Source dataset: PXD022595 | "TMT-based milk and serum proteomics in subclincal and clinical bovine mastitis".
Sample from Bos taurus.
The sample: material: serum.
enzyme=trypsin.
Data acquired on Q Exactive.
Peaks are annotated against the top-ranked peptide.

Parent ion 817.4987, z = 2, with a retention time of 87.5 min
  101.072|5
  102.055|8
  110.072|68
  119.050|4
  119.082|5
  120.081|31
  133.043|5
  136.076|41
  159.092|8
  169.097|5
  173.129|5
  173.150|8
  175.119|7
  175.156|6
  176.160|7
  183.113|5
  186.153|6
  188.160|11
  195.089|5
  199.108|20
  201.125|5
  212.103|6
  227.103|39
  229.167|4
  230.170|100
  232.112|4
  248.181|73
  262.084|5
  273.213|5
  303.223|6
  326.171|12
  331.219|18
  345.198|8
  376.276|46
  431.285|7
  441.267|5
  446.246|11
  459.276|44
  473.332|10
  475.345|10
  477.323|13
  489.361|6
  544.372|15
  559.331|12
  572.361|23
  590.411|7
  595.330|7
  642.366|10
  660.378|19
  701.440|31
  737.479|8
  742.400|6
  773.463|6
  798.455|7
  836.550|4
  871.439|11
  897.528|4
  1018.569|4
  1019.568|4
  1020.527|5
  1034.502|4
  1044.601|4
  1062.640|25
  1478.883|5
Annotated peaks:
230.170,cleaved tag
376.276,y1
459.276,b2
120.081,imm F
1062.640,y7
572.361,b3
331.219,b1
544.372,a3
477.323,y2
326.171,PEV internal
737.479,y4
102.055,imm E
798.455,b5
431.285,a2
590.411,y3
303.223,a1
441.267,b2-H2O
101.072,imm Q
1044.601,b7
897.528,b6
836.550,y5
Matches:
1) [TMT6plex]-TQIPEVFLTK[TMT6plex]	99%
Modified residues: a TMT 6/10/11-plex tag on the N-terminus and a TMT 6/10/11-plex tag on K10 | Elemental formula: C71[13C]8H130N14[15N]2O20 | Precursor error: -1.7 ppm | Backbone bonds with an ion: 8 of 9 | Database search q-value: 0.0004 | Source protein: Vitamin D-binding protein (GC, Q3MHN5) | Position in protein: 353-362 | Protein's organism: Bos taurus | Neutral mass: 1632.983 Da